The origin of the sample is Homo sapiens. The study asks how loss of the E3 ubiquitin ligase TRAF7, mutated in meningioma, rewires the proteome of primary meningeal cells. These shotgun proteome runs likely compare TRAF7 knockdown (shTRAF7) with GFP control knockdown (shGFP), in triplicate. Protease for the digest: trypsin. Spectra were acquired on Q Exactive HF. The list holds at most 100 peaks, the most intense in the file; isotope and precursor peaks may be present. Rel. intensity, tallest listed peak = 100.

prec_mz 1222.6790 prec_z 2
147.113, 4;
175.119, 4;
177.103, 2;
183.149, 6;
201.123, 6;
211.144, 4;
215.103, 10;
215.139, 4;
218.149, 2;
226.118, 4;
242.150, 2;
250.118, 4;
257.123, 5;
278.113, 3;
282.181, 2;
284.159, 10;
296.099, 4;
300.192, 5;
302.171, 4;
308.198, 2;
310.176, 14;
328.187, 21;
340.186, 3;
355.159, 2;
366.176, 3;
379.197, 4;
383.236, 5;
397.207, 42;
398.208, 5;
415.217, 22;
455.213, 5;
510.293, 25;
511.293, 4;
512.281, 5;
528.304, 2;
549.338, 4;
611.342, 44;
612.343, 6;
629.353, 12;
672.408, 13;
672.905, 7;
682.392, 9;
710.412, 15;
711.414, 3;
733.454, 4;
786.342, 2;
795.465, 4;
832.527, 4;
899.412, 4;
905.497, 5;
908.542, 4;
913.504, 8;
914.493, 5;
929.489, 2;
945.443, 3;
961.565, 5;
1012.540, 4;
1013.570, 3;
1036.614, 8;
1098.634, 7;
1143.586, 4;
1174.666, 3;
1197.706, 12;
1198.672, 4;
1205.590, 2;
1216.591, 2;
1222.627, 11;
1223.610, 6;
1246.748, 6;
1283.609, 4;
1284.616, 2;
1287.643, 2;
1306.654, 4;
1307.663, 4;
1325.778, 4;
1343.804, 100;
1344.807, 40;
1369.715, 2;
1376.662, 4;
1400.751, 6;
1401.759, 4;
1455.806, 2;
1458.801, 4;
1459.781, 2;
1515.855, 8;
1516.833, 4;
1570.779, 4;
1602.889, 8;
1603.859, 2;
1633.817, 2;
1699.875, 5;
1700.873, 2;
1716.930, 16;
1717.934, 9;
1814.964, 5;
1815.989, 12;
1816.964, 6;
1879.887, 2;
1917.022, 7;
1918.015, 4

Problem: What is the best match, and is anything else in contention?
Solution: (+42.01)-ATLSLTVNSGDPPLGALLAVEHVK, probability 0.99

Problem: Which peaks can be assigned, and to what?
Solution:
147.113: y1
383.236: y3
512.281: y4
611.342: y5
682.392: y6
795.465: y7
908.542: y8
1036.614: y10
1246.748: y12
1343.804: y13
672.408: y13^2
1515.855: y15
1602.889: y16
1716.930: y17
1815.989: y18
1917.022: y19
215.103: b2
328.187: b3
415.217: b4
528.304: b5
629.353: b6
929.489: b9
961.565: y9-18
1325.778: y13-18
1699.875: y17-17
310.176: b3-18
397.207: b4-18
510.293: b5-18
710.412: b7-18
1816.964: b19-17
300.192: a3
183.149: internal PL-28
201.123: internal LS
211.144: internal PL
215.139: internal TL
242.150: internal LGA
284.159: internal TLS-18
302.171: internal TLS
308.198: internal PPL
366.176: internal VEH
549.338: internal PPLGAL
398.208: b4-18 M+1
511.293: b5-18 M+1
612.343: y5 M+1
672.905: y13^2 M+1
711.414: b7-18 M+1
1344.807: y13 M+1
1700.873: y17-17 M+1
1717.934: y17 M+1
1918.015: y19 M+1

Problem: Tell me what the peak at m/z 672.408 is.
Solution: The peak at m/z 672.408 is y13^2: the last 13 residues (PPLGALLAVEHVK), charge 2+.